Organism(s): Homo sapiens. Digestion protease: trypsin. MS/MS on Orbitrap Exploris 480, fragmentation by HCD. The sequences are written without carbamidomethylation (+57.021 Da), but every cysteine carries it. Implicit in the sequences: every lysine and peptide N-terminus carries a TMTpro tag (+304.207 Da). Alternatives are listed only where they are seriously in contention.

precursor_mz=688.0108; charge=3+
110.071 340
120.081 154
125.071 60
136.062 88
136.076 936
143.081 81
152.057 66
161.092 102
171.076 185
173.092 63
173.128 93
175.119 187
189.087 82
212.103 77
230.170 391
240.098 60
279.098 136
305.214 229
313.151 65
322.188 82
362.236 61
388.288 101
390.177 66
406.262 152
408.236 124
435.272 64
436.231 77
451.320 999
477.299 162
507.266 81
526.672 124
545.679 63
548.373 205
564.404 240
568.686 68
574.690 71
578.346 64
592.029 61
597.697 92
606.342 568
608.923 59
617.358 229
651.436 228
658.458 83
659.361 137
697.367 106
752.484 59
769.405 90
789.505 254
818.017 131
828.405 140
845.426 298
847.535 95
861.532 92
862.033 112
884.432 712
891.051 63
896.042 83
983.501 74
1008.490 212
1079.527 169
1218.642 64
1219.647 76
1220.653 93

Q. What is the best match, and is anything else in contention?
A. TAEYDVAYGESHLFR, probability 99%

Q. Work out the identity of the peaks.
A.
- 110.071: imm H
- 120.081: imm F
- 136.076: imm Y
- 175.119: y1
- 279.098: int YD
- 305.214: cleaved tag
- 322.188: y2
- 406.262: b1
- 435.272: y3
- 477.299: b2
- 578.346: a3
- 606.342: b3
- 659.361: y5
- 769.405: b4
- 828.405: y7-NH3
- 845.426: y7
- 884.432: b5
- 983.501: b6
- 1008.490: y8
- 1079.527: y9

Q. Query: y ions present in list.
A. y1, y2, y3, y5, y7, y8 and y9.

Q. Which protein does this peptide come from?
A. Collagen alpha-1(VI) chain (COL6A1, P12109), residues 991 to 1005.

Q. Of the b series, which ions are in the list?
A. b1, b2, b3, b4, b5 and b6.

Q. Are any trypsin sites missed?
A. The peptide contains none.